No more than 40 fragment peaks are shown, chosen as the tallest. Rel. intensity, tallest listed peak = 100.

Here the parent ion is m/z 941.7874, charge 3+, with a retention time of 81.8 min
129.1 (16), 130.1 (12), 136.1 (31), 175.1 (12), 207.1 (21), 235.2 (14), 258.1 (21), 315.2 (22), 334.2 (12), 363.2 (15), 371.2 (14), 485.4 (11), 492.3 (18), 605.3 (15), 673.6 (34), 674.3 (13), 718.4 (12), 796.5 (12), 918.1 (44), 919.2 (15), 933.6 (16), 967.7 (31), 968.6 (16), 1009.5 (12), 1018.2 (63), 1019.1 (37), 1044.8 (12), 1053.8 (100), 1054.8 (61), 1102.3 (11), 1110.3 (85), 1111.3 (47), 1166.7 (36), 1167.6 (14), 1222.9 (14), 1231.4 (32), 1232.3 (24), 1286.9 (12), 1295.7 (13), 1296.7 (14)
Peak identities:
m/z 136.1: imm Y
m/z 175.1: y1
m/z 207.1: a2
m/z 235.2: b2
m/z 363.2: b3
m/z 492.3: b4
m/z 605.3: b5
m/z 673.6: y12++
m/z 718.4: b6
m/z 796.5: y14++ or b14++
m/z 918.1: y16++
m/z 933.6: y8
m/z 967.7: y17++
m/z 1018.2: y18++
m/z 1053.8: y19++
m/z 1110.3: y20++
m/z 1166.7: y21++
m/z 1231.4: y22++
Sequences that fit:
* AYQELLATVNEMDISPDEAVRESSR: 99%
Chemical formula: C118H191N33O45S
Calculated monoisotopic mass: 2822.3393 Da
Precursor error: +0.4 ppm
Explained intensity: 58%
Bonds covered: 11 of 24
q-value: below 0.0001
Source protein: Protein timeless homolog (TIMELESS, Q9UNS1)
Order not shown by the fragments: A1-Y2, N10-D13, I14-D17, E18-S24

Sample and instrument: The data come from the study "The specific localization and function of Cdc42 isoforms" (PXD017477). This sample is of Homo sapiens origin. The enzyme used for digestion was trypsin. Peptides were fragmented with HCD and the spectra were recorded on Orbitrap Fusion. Fragments were measured at unit resolution, so match them within 0.5 m/z.